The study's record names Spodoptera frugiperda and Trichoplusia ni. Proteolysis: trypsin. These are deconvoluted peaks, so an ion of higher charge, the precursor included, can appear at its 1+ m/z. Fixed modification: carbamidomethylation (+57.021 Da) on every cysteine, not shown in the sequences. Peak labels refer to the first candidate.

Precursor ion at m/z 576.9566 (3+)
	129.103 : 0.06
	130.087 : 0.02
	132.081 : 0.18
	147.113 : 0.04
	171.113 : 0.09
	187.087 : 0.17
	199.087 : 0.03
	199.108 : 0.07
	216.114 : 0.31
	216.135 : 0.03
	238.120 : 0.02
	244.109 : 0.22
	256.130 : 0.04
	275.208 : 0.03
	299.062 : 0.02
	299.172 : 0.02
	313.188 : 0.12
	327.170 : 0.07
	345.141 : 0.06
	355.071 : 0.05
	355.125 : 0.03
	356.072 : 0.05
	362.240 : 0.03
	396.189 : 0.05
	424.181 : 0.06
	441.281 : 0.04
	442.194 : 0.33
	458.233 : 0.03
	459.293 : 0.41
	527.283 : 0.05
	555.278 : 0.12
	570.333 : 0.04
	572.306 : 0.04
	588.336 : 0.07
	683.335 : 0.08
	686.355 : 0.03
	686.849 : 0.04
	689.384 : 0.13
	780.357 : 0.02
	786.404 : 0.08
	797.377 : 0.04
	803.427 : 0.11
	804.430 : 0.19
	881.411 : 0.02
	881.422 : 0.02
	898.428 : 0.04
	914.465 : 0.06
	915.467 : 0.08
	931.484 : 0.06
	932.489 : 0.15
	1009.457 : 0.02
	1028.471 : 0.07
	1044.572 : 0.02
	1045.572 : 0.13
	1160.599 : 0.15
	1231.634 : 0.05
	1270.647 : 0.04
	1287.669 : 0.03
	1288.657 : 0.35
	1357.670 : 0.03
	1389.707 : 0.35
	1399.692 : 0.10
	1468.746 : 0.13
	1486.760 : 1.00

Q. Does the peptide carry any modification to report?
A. No, there is none to report.

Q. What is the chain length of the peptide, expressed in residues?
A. The peptide has 16 residues.

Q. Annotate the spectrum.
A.
y1+	147.113
y2+	275.208
y3+	362.240
y4+	459.293
y5+	588.336
y6+	689.384
y7+	803.427
y8+	931.484
y9+	1044.572
b2+	244.109
y1-H2O+	129.103
y1-NH3+	130.087
y4-H2O+	441.281
y7-NH3+	786.404
y8-NH3+	914.465
a2+	216.114
int(PTG-H2O)	238.120
int(PTG)	256.130
int(PSK)	313.188
int(PTGA)	327.170
int(NTE)	345.141
int(NTEP)	442.194
int(PTGADI)	555.278

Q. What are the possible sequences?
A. GWPTGADIQNTEPSKK, probability 0.99

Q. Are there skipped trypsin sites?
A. 1, namely after K15.

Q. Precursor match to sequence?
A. Using the theoretical m/z of 576.9566, one obtains an error of +0.1 ppm.

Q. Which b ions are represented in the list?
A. b2.

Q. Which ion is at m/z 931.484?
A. Ion: y8+. m/z: 931.484. Corresponds to the last 8 residues (QNTEPSKK), charge 1+.